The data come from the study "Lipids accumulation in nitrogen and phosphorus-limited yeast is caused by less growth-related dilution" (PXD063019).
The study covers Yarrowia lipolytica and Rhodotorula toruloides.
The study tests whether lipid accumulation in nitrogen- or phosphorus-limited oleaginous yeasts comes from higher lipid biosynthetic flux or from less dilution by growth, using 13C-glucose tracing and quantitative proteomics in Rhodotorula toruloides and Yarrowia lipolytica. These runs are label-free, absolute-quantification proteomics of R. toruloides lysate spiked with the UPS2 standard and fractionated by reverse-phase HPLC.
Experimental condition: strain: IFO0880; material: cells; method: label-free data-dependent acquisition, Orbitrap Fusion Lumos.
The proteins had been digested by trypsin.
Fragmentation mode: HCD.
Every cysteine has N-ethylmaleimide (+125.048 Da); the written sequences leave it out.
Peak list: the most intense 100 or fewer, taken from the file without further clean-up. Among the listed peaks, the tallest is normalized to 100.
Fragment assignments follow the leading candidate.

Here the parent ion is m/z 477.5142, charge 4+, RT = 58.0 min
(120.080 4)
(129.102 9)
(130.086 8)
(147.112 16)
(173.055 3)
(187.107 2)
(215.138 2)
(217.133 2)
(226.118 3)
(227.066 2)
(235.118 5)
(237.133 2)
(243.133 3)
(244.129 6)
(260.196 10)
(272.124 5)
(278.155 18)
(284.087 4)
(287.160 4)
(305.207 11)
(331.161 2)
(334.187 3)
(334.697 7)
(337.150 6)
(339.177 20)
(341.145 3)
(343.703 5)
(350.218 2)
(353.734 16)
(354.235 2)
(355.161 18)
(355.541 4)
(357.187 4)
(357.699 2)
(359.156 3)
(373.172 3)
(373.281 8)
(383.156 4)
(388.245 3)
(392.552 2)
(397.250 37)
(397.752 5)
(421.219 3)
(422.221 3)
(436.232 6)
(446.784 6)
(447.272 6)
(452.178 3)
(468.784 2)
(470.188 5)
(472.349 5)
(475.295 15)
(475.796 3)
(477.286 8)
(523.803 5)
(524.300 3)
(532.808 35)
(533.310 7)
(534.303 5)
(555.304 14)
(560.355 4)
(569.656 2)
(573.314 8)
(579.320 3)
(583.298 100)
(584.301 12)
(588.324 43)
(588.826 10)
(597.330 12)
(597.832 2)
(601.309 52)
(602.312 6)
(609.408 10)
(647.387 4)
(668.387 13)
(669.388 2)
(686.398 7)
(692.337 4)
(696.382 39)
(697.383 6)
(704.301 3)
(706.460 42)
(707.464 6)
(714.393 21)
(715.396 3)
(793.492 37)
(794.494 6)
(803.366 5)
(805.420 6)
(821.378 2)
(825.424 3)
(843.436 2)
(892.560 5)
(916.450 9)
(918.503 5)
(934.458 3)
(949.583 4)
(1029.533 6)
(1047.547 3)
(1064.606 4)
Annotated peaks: 120.080: F immonium | 129.102: y(1)-H2O+ | 130.086: y(1)-NH3+ | 147.112: y(1)+ | 173.055: int(DG) | 187.107: int(VS) | 215.138: int(IE-CO) | 226.118: int(GVS-H2O) | 235.118: int(PH) | 237.133: int(HV) | 243.133: int(IE) | 244.129: int(GVS) | 260.196: y(2)+ | 272.124: int(DGV) | 305.207: y(5)++ | 334.187: int(PHV) | 339.177: b(3)-H2O+ | 350.218: int(HVI) | 353.734: y(6)++ | 354.235: y(6)++ isotope | 355.541: y(10)+++ | 357.187: b(3)+ | 357.699: b(6)++ | 359.156: int(DGVS) | 373.281: y(3)+ | 388.245: y(7)-H2O++ | 397.250: y(7)++ | 397.752: y(7)++ isotope | 421.219: int(VSPH) | 436.232: b(4)-H2O+ | 446.784: y(8)++ | 447.272: int(PHVI) | 472.349: y(4)+ | 475.295: y(9)++ | 475.796: y(9)++ isotope | 523.803: y(10)-H2O++ | 524.300: y(10)-H2O++ isotope | 532.808: y(10)++ | 533.310: y(10)++ isotope | 560.355: int(PHVII) | 569.656: y(15)+++ | 573.314: a(5)+ | 583.298: b(5)-H2O+ | 584.301: b(5)-H2O+ isotope | 588.324: y(11)-H2O++ | 588.826: y(11)-H2O++ isotope | 597.330: y(11)++ | 597.832: y(11)++ isotope | 601.309: b(5)+ | 602.312: b(5)+ isotope | 609.408: y(5)+ | 686.398: a(6)+ | 696.382: b(6)-H2O+ | 697.383: b(6)-H2O+ isotope | 706.460: y(6)+ | 707.464: y(6)+ isotope | 714.393: b(6)+ | 715.396: b(6)+ isotope | 793.492: y(7)+ | 794.494: y(7)+ isotope | 825.424: b(7)-H2O+ | 843.436: b(7)+ | 892.560: y(8)+ | 949.583: y(9)+ | 1064.606: y(10)+
Proposed peptide: EARPFIEDGVSPHVIIK
Reliability: 99%
Mods: none; Elemental formula: C87H139N23O25; Calculated mass: 1906.0312 Da; Matched intensity: 80%; Cleavages seen: 14 of 16; Residues whose order the peaks leave open: E1-A2, P4-F5